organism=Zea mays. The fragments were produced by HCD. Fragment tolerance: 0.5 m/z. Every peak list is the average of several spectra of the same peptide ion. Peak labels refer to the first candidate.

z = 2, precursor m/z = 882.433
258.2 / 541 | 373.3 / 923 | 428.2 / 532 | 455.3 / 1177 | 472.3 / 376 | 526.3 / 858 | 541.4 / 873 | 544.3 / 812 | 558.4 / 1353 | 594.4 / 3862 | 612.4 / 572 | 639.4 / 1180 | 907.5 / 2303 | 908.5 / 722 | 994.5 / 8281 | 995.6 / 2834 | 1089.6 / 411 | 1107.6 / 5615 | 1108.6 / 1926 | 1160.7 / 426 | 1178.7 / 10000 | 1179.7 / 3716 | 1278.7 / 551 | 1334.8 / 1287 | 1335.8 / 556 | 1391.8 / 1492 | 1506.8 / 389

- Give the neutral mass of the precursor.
  1762.851 Da, from (m/z − 1.00728) × 2.

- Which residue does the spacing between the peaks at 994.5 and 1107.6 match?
  gap=113.1; residue=leucine or isoleucine (L/I); residue mass=113.1

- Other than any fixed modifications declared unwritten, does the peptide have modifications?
  Yes, modified as follows: carbamidomethylation on C16.

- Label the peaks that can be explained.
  {"594.4": "y5+", "907.5": "y8+", "994.5": "y9+", "1107.6": "y10+", "1178.7": "y11+", "1334.8": "y13+", "1391.8": "y14+", "1506.8": "y15+", "373.3": "b4+", "1089.6": "y10-H2O+", "1160.7": "y11-H2O+", "639.4": "b8-H2O+", "558.4": "a7+", "908.5": "y8+ isotope", "995.6": "y9+ isotope", "1108.6": "y10+ isotope", "1179.7": "y11+ isotope", "1335.8": "y13+ isotope"}

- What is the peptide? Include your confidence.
  * IGSDGGVALSEALGTC(cam)TR (high, 99%)

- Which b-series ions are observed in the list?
  b4.

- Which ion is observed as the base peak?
  Identity of m/z 1178.7: y11+ - the last 11 residues (ALSEALGTCTR), charge 1+.

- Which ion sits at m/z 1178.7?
  m/z 1178.7 = y11+; the last 11 residues (ALSEALGTCTR), charge 1+.

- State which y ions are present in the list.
  y5, y8, y9, y10, y11, y13, y14 and y15.